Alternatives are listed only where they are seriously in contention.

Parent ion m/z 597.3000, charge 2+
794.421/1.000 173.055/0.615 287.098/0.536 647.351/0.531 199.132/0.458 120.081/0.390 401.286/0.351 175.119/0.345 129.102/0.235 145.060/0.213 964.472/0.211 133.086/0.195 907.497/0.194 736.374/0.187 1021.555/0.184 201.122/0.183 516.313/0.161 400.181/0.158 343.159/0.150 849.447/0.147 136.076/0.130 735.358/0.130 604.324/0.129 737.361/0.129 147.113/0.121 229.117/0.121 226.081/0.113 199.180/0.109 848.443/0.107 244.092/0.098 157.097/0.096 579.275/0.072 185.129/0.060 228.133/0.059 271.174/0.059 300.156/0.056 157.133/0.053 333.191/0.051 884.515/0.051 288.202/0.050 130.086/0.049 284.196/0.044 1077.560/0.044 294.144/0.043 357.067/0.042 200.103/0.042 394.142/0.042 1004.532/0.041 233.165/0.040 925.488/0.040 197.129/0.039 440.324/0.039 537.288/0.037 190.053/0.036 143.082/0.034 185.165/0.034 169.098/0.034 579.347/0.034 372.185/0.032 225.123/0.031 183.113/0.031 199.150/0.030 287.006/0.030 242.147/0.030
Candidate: (carb)-ENLFMDLLR (near certain)
PTMs: carbamylation on the N-terminus | Theoretical neutral mass: 1192.5910 Da | Mass error: -4.7 ppm | Intensity explained: 57% | Bonds covered: 8 of 8 | Source protein: Nuclear pore complex protein Nup205 (NUP205, Q92621) | Observed mass: 1192.585 Da
Ions assigned: y6 = 794.421, b1 = 173.055, b2 = 287.098, y5 = 647.351, F immonium = 120.081, y3 = 401.286, y1 = 175.119, a1 = 145.060, y7 = 907.497, y8 = 1021.555, int(DL-CO) = 201.122, y4 = 516.313, b3 = 400.181, int(DL) = 229.117, int(NL) = 228.133, y2-NH3 = 271.174, y2 = 288.202, int(FMD) = 394.142, a3 = 372.185

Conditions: The biological source of the sample is Homo sapiens. Sample conditions: run type: fraction series; strain: HEK293; material: cells; dose: 250 µg peptide; fraction: 01. Digestion was done with trypsin. Fragmentation = HCD.